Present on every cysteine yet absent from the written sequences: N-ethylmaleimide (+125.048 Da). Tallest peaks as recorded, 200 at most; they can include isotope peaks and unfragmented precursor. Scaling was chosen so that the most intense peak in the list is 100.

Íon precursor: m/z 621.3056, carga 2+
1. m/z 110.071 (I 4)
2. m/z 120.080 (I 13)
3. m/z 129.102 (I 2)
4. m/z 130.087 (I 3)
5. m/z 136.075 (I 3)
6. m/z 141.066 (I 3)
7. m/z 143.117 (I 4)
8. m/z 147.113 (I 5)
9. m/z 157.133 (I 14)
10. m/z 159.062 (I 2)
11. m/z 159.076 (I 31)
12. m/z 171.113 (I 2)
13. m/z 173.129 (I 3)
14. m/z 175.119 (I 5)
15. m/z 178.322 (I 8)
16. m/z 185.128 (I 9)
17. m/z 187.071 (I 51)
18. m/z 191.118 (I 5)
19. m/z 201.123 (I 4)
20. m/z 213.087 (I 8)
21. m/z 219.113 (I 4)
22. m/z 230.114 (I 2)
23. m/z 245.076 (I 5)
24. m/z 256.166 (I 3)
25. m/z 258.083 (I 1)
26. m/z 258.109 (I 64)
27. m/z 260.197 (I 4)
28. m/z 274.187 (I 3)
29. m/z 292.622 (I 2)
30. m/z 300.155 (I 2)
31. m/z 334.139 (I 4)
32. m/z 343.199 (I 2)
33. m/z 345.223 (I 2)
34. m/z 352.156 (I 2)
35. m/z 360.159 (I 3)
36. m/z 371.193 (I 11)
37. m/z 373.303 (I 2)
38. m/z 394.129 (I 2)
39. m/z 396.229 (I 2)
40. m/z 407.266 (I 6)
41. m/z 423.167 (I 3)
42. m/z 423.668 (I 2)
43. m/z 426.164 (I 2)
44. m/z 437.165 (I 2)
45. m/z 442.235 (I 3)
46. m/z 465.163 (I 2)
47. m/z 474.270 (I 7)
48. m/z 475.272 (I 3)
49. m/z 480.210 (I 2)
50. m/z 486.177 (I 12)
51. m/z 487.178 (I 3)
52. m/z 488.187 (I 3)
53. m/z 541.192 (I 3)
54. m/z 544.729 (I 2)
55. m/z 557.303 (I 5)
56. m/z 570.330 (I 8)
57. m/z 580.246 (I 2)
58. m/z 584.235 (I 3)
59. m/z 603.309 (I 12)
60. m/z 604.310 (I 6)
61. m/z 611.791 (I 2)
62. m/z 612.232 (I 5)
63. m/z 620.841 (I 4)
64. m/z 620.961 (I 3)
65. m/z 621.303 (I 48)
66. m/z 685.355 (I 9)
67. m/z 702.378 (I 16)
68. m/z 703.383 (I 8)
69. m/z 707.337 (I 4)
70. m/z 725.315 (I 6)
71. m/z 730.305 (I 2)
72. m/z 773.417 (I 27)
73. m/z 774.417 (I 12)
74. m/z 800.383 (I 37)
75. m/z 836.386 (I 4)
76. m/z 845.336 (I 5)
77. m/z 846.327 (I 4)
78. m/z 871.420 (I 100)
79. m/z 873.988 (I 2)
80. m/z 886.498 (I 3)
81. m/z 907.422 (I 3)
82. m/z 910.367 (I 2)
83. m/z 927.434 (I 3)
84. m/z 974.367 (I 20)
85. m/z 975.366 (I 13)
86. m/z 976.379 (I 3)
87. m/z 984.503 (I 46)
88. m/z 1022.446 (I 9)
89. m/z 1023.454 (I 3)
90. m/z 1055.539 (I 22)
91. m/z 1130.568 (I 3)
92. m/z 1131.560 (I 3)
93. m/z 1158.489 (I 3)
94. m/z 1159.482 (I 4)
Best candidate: DAALADDYFIK
Probability correct: 99%
Chemical formula: C57H84N12O19
Bonds covered: 9 of 10
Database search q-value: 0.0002
Ion assignments: 147.113 y1+, 260.197 y2+, 407.266 y3+, 570.330 y4+, 685.355 y5+, 800.383 y6+, 871.420 y7+, 984.503 y8+, 1055.539 y9+, 187.071 b2+, 258.109 b3+, 371.193 b4+, 442.235 b5+, 129.102 y1-H2O+, 130.087 y1-NH3+, 159.076 a2+, 230.114 a3+, 343.199 a4+, 621.303 precursor++, 157.133 internal-AL-CO, 185.128 internal-AL, 256.166 internal-AAL, 300.155 internal-LAD, 426.164 internal-DYF, 465.163 internal-ADDY, 541.192 internal-DDYF, 120.080 immonium F, 136.075 immonium Y
Likely also present: HSM[Oxidation]NPFDEIAVEEAVR/3 at m/z 620.62, with 175.119 y1+, 274.187 y2+, 345.223 y3+, 474.270 y4+, 486.177 b4+, 603.309 y5+, 702.378 y6+, 773.417 y7+, 886.498 y8+, 974.367 b8+, 1130.568 y10+, 1158.489 b10+

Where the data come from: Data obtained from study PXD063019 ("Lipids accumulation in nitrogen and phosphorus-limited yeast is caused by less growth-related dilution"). Organisms in this study: Yarrowia lipolytica and Rhodotorula toruloides. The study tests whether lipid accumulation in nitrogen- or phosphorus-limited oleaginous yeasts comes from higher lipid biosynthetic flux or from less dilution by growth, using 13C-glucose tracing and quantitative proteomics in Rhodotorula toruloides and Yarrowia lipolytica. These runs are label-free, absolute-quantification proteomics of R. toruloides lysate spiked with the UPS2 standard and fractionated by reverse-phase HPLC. The sample: strain: IFO0880; material: cells; method: label-free data-dependent acquisition, Orbitrap Fusion Lumos. The protein sample was treated with trypsin for digestion. Tandem mass spectra were obtained by HCD.